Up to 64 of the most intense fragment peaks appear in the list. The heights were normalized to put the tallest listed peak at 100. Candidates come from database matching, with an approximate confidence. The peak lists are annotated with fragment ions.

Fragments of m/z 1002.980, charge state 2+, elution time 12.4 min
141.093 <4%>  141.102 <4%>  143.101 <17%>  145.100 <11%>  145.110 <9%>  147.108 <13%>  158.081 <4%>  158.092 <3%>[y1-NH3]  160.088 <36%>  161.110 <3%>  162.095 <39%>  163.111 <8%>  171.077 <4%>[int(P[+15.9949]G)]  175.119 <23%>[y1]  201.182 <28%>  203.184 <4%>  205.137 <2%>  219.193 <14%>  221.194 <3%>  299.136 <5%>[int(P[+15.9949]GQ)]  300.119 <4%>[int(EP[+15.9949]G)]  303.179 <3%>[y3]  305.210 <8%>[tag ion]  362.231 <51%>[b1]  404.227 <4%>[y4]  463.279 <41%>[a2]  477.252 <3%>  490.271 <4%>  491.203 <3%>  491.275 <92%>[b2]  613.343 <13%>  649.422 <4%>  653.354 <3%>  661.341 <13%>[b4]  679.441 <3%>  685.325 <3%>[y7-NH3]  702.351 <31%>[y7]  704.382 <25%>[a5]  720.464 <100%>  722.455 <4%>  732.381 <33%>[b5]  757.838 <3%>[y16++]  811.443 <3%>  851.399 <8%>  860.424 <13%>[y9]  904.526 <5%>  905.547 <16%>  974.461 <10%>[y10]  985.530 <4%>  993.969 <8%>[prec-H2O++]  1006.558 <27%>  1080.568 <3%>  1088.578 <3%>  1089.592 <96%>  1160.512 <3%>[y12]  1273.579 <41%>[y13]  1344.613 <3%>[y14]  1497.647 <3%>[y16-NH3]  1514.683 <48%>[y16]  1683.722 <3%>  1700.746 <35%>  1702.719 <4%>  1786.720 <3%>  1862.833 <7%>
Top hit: [+304.2054]-GEP[+15.9949]GAP[+15.9949]GENGTP[+15.9949]GQTGAR, 0.75
Precursor neutral mass: 2003.945 Da

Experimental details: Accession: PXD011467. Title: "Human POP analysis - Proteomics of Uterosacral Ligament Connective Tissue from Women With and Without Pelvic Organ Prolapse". This one is from Homo sapiens. Experimental condition: material: uterosacral ligament connective tissue. enzyme=trypsin. Instrument used: Q Exactive.